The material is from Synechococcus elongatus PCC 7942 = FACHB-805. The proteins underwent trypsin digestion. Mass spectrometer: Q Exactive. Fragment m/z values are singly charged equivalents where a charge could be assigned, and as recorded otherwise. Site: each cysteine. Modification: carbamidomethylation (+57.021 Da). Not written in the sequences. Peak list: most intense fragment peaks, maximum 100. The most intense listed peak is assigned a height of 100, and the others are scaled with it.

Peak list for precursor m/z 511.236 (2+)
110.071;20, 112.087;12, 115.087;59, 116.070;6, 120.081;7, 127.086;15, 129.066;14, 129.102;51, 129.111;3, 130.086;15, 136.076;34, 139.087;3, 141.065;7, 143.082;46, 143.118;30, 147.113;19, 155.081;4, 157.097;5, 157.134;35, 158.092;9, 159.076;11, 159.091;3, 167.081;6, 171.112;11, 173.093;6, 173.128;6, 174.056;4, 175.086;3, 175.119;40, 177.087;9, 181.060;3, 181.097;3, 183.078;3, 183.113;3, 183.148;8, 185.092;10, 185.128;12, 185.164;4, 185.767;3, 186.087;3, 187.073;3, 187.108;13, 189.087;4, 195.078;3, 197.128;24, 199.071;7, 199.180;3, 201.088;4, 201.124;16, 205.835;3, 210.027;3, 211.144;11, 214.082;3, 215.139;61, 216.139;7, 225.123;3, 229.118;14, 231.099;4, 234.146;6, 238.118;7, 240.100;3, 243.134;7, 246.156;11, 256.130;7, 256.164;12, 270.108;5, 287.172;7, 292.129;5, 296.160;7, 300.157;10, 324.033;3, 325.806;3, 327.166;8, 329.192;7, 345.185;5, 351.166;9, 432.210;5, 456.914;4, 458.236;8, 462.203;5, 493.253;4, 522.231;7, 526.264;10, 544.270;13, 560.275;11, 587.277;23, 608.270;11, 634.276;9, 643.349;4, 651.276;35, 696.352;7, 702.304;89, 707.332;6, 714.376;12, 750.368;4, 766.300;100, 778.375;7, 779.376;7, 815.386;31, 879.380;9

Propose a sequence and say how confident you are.
AAIDEEM(ox)AR
Assignment confidence: firm
Could also be: -

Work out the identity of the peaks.
112.087	imm(R-NH3)
115.087	a2+
129.111	imm(R)
143.082	b2+
158.092	y1-NH3+
175.119	y1+
246.156	y2+
256.164	b3+
300.157	internal-AID
329.192	y3-CH4SO+
458.236	y4-CH4SO+
522.231	y4+
587.277	y5-CH4SO+
651.276	y5+
702.304	y6-CH4SO+
766.300	y6+
815.386	y7-CH4SO+
879.380	y7+

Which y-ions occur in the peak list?
y1, y2, y4, y5, y6 and y7.

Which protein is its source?
Pyruvate/2-oxoglutarate dehydrogenase complex dehydrogenase (E1) component (Synpcc7942_0143, Q31RZ4), residues 12 to 20; it is shared, with other genes numbering 1.

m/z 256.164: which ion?
m/z 256.164 corresponds to b3+, i.e. the first 3 residues (AAI), charge 1+.

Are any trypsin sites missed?
The peptide contains none.